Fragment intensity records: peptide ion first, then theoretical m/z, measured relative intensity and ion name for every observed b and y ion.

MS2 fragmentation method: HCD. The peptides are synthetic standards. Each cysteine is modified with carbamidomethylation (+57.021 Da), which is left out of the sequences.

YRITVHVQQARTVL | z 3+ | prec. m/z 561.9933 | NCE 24
132.102 (80) <y1>
231.170 (20) <y2>
385.719 (999) <b6 2+>
408.240 (60) <y7 2+>
435.253 (509) <b7 2+>
457.775 (150) <y8 2+>
488.319 (30) <y4>
499.283 (380) <b8 2+>
526.304 (120) <y9 2+>
559.356 (170) <y5>
563.312 (170) <b9 2+>
598.830 (30) <b10 2+>
626.362 (20) <y11 2+>
633.372 (240) <b5>
682.904 (70) <y12 2+>
687.415 (350) <y6>
727.405 (50) <b12 2+>
770.431 (380) <b6>
776.939 (100) <b13 2+>
815.473 (539) <y7>
869.499 (60) <b7>
914.542 (200) <y8>

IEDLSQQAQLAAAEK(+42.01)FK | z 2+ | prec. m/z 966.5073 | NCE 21
147.113 (80) <y1>
243.134 (80) <b2>
294.181 (300) <y2>
358.161 (420) <b3>
464.287 (370) <y3>
471.245 (230) <b4>
558.277 (90) <b5>
593.329 (340) <y4>
664.366 (659) <y5>
686.336 (220) <b6>
687.872 (70) <y12 2+>
735.404 (879) <y6>
806.441 (999) <y7>
814.394 (380) <b7>
845.444 (170) <y15 2+>
885.431 (410) <b8>
919.525 (579) <y8>
1013.490 (310) <b9>
1047.583 (769) <y9>
1118.620 (989) <y10>
1126.574 (450) <b10>
1197.611 (390) <b11>
1246.679 (529) <y11>
1268.648 (300) <b12>
1339.685 (100) <b13>
1374.738 (230) <y12>
1461.770 (390) <y13>
1468.728 (80) <b14>

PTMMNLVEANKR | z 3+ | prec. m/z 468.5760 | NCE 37
175.119 (340) <y1>
199.108 (120) <b2>
209.132 (10) <y3 2+>
244.651 (20) <y4 2+>
303.214 (60) <y2>
309.172 (10) <y5 2+>
330.148 (190) <b3>
358.706 (20) <y6 2+>
415.248 (10) <y7 2+>
417.257 (100) <y3>
461.189 (100) <b4>
472.270 (20) <y8 2+>
488.294 (410) <y4>
537.790 (10) <y9 2+>
575.232 (250) <b5>
617.337 (999) <y5>
688.316 (110) <b6>
716.405 (420) <y6>
829.489 (90) <y7>
943.532 (140) <y8>
1074.572 (70) <y9>

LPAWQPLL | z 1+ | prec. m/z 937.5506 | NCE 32
211.144 (439) <b2>
245.186 (231) <y2>
282.181 (378) <b3>
342.239 (463) <y3>
468.261 (439) <b4>
470.297 (97) <y4>
596.319 (999) <b5>
693.372 (85) <b6>
806.456 (110) <b7>

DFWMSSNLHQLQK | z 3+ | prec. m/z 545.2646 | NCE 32
147.113 (353) <y1>
263.103 (333) <b2>
275.171 (118) <y2>
327.190 (20) <y5 2+>
383.732 (20) <y6 2+>
388.255 (137) <y3>
440.754 (78) <y7 2+>
449.182 (176) <b3>
484.270 (215) <y8 2+>
516.314 (235) <y4>
527.786 (862) <y9 2+>
559.740 (235) <b9 2+>
593.306 (999) <y10 2+>
653.373 (372) <y5>
686.346 (450) <y11 2+>
766.457 (98) <y6>
880.500 (118) <y7>
967.532 (176) <y8>
981.413 (118) <b8>
1054.564 (529) <y9>
1118.472 (78) <b9>
1185.604 (98) <y10>

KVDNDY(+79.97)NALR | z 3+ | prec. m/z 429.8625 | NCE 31
175.119 (999) <y1>
228.171 (140) <b2>
288.203 (519) <y2>
343.198 (150) <b3>
359.240 (539) <y3>
457.241 (60) <b4>
473.283 (809) <y4>
572.267 (639) <b5>
716.313 (50) <y5>
815.297 (110) <b6>
929.340 (40) <b7>